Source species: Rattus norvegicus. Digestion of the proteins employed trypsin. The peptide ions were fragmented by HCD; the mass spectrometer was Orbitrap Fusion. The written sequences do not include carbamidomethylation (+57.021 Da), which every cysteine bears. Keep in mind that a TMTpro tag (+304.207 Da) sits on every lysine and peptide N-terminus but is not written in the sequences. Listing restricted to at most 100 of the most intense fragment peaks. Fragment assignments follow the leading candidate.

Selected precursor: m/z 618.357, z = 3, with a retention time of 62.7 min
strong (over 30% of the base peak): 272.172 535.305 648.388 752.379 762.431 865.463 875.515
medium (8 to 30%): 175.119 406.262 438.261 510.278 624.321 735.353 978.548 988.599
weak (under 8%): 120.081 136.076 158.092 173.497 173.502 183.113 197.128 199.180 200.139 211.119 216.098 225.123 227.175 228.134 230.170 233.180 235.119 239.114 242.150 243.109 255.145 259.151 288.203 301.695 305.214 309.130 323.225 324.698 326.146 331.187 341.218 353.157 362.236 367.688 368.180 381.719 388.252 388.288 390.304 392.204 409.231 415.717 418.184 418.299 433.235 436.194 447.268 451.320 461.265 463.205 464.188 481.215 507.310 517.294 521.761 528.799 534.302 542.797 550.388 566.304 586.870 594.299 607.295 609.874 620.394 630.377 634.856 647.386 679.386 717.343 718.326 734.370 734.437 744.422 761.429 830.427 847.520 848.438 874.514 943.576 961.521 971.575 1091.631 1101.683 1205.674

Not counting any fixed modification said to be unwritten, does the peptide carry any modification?
No, none.

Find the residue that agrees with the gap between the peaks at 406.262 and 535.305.
The match is glutamate (E): gap 129.043, residue mass 129.043.

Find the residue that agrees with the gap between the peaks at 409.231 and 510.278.
Peak-to-peak difference 101.047; matches threonine (T), residue mass 101.048.

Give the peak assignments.
175.119: y1+ | 272.172: y2+ | 409.231: y3+ | 510.278: y4+ | 624.321: y5+ | 752.379: y6+ | 865.463: y7+ | 433.235: y7++ | 978.548: y8+ | 1091.631: y9+ | 1205.674: y10+ | 406.262: b1+ | 535.305: b2+ | 648.388: b3+ | 762.431: b4+ | 875.515: b5+ | 988.599: b6+ | 1101.683: b7+ | 158.092: y1-NH3+ | 255.145: y2-NH3+ | 392.204: y3-NH3+ | 607.295: y5-NH3+ | 734.370: y6-H2O+ | 735.353: y6-NH3+ | 367.688: y6-H2O++ | 368.180: y6-NH3++ | 848.438: y7-NH3+ | 961.521: y8-NH3+ | 517.294: b2-H2O+ | 630.377: b3-H2O+ | 744.422: b4-H2O+ | 971.575: b6-NH3+ | 507.310: a2+ | 620.394: a3+ | 734.437: a4+ | 847.520: a5+ | 199.180: internal-LL-CO | 200.139: internal-LN-CO | 211.119: internal-TH-CO | 216.098: internal-NT | 227.175: internal-LL | 228.134: internal-LN | 235.119: internal-HP | 239.114: internal-TH | 242.150: internal-LQ | 243.109: internal-QN | 341.218: internal-LNL | 353.157: internal-NTH | 481.215: internal-QNTH | 305.214: tag ion

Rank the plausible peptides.
TELNLLLQNTHPR - 99%